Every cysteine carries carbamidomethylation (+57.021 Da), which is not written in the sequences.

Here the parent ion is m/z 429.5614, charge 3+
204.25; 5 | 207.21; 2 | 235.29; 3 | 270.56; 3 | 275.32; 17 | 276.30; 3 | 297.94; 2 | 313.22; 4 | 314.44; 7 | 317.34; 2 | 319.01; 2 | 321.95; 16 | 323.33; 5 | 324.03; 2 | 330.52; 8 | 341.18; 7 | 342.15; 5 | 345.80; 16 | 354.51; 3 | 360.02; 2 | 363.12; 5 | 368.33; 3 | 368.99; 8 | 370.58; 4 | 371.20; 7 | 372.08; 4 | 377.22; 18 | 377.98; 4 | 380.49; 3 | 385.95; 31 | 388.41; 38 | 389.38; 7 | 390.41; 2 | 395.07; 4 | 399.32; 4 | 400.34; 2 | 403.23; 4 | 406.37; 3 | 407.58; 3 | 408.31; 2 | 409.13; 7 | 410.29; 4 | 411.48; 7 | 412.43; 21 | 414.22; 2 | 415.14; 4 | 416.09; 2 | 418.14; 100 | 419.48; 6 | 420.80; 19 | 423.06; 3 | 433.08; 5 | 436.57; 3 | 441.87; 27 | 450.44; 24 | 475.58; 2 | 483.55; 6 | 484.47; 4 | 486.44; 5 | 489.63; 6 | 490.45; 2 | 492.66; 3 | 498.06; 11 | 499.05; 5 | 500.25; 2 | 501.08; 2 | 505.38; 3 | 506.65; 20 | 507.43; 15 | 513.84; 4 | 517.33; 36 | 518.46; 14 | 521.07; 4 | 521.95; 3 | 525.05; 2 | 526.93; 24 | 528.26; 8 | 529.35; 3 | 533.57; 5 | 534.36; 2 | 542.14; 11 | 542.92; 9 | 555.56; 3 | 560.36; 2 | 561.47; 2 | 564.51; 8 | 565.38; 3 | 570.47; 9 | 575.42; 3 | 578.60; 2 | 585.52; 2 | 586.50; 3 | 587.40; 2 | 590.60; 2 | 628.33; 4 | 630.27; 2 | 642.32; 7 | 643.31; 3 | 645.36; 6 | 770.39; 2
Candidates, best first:
1. LREENQELAGK, probability 99%
Chemical formula: C53H91N17O20
Matched intensity: 32%
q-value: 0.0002
Observed mass: 1285.662 Da
Order not shown by the fragments: L1-E3, G10-K11
Annotation: 204.25: y2; 275.32: y3; 321.95: b5(2+); 385.95: b6(2+); 388.41: y4; 389.38: y4 iso1; 399.32: b3; 450.44: b7(2+); 498.06: b8-H2O(2+); 506.65: b8(2+); 517.33: y5; 518.46: y5 iso1; 528.26: b4; 529.35: b4 iso1; 642.32: b5; 643.31: b5 iso1; 770.39: b6

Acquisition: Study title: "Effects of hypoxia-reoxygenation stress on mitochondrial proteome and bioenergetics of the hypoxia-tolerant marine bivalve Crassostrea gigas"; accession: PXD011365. The sample comes from Magallana gigas. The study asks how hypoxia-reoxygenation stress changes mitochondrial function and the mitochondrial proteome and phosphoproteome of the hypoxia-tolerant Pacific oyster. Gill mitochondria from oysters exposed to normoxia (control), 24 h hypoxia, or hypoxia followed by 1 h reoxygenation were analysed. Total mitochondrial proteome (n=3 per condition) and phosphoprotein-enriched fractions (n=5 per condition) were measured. Sample details: material: gill mitochondria; extract: phosphoprotein-enriched mitochondrial proteins. Cleavage enzyme: trypsin. MS2 resolution: low (0.5 m/z tolerance).